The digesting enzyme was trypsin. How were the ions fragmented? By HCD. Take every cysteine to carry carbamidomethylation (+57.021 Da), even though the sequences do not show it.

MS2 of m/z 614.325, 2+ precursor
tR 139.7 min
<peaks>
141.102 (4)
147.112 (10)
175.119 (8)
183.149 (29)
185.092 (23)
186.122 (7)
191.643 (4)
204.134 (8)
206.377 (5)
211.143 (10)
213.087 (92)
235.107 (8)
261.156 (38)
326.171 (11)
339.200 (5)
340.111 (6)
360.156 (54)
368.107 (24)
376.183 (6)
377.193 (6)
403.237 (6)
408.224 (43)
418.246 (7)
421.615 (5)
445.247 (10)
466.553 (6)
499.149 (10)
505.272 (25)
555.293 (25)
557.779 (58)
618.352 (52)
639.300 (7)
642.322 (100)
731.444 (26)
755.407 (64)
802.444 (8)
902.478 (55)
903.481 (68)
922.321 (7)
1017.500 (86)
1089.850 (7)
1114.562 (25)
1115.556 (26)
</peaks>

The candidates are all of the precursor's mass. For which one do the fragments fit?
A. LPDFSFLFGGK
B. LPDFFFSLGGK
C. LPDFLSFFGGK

Answer: C
b and y ions with a match: 11 for A, 10 for B and 13 for C.

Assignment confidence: very strong, 99%
Identified fragments: 147.112 = y1 | 204.134 = y2 | 261.156 = y3 | 408.224 = y4 | 555.293 = y5 | 642.322 = y6 | 755.407 = y7 | 902.478 = y8 | 1017.500 = y9 | 1114.562 = y10 | 557.779 = y10²⁺ | 211.143 = b2 | 326.171 = b3 | 186.122 = y2-H2O | 183.149 = a2 | 185.092 = internal PD-CO | 213.087 = internal PD | 235.107 = internal SF | 360.156 = internal PDF | 376.183 = internal DFL | 1115.556 = y10 iso1